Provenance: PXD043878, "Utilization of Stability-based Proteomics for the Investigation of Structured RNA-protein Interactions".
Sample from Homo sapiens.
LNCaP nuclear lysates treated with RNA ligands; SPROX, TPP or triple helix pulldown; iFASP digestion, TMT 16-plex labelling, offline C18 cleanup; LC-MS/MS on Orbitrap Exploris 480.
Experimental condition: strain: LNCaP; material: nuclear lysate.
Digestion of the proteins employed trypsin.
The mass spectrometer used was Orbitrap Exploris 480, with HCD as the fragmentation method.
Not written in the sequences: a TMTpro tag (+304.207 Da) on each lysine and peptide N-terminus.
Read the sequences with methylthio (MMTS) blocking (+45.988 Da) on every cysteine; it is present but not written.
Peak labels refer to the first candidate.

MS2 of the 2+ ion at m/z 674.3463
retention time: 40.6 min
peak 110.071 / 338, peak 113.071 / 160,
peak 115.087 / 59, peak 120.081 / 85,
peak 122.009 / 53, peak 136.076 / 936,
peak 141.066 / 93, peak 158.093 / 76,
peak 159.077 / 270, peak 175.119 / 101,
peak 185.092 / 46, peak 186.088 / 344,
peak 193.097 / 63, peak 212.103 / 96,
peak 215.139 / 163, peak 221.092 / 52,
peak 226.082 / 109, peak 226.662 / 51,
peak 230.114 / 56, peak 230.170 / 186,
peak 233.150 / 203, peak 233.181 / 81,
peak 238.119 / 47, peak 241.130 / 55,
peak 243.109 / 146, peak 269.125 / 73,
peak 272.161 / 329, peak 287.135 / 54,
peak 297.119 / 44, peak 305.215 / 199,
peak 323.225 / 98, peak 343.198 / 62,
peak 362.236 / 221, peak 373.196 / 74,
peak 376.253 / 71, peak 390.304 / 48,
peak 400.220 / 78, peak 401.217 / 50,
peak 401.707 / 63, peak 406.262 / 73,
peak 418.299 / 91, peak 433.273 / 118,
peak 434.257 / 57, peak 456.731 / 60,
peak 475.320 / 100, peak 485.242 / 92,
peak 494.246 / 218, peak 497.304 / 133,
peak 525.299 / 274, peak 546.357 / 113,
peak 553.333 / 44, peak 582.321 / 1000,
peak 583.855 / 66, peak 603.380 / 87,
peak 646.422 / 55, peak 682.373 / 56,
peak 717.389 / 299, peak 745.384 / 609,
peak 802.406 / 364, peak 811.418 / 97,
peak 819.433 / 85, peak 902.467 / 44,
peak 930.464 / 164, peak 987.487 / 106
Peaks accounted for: 233.150 (y2 +TL), 362.236 (b1 +G), 525.299 (b2 +Y), 582.321 (b3 +G), 745.384 (b4 +Y), 802.406 (b5 +G), 930.464 (b6 +Q), 987.487 (b7 +G), 215.139 (y2-H2O), 272.161 (y3-H2O), 343.198 (y4-H2O), 400.220 (y5-H2O), 497.304 (a2), 717.389 (a4), 902.467 (a6), 141.066 (internal-GT-H2O), 158.093 (internal-GQ-CO), 159.077 (internal-GT), 186.088 (internal-GQ), 193.097 (internal-YG-CO), 212.103 (internal-AGT-H2O), 221.092 (internal-YG), 230.114 (internal-AGT), 243.109 (internal-GQG), 287.135 (internal-GAGT), 136.076 (Imm-Y), 305.215 (cleaved tag)
Candidates, best first:
1) GYGYGQGAGTL (confidence 0.99)
Elemental formula: C54[13C]7H91N13[15N]2O19
Calculated mass: 1346.6791 Da
Matched intensity: 66%
Measured neutral mass: 1346.678 Da
Order not fixed by the main ion series: A8-G9, T10-L11